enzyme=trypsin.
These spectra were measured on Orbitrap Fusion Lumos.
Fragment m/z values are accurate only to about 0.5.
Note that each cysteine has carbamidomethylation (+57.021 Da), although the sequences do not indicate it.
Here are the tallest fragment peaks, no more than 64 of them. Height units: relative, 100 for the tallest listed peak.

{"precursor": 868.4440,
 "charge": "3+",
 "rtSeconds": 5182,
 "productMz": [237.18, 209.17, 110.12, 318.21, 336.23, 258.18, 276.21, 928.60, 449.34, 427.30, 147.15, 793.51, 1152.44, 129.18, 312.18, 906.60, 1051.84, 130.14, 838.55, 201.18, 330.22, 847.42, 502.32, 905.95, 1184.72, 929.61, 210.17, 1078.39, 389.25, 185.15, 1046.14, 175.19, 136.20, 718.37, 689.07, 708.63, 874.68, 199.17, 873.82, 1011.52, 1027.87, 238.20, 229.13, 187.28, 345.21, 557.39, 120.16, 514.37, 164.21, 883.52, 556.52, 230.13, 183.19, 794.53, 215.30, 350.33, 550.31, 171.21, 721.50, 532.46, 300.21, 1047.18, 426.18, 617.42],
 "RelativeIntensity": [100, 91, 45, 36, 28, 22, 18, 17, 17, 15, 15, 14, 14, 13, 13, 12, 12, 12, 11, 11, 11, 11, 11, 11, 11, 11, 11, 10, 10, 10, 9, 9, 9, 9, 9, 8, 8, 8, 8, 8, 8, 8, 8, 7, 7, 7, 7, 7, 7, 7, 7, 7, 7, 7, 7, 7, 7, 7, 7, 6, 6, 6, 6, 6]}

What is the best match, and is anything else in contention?
HVVITGGEPCIHDLM[Oxidation]PLTDLLEK
P(correct): 0.99

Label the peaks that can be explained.
110.12 (immonium H), 129.18 (y1-H2O), 147.15 (y1), 209.17 (a2), 237.18 (b2), 258.18 (y2-H2O), 276.21 (y2), 318.21 (b3-H2O), 336.23 (b3), 389.25 (y3), 449.34 (b4), 502.32 (y4), 532.46 (b5-H2O), 550.31 (b5), 617.42 (y5), 708.63 (b13^2), 718.37 (y6), 793.51 (b8), 794.53 (b8+i), 838.55 (b15^2), 905.95 (y15^2), 928.60 (y8), 929.61 (y8+i), 1027.87 (y18^2), 1051.84 (b19^2), 1078.39 (y19^2)

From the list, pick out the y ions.
y1, y2, y3, y4, y5, y6, y8, y15, y18 and y19.

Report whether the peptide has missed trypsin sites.
Zero missed sites.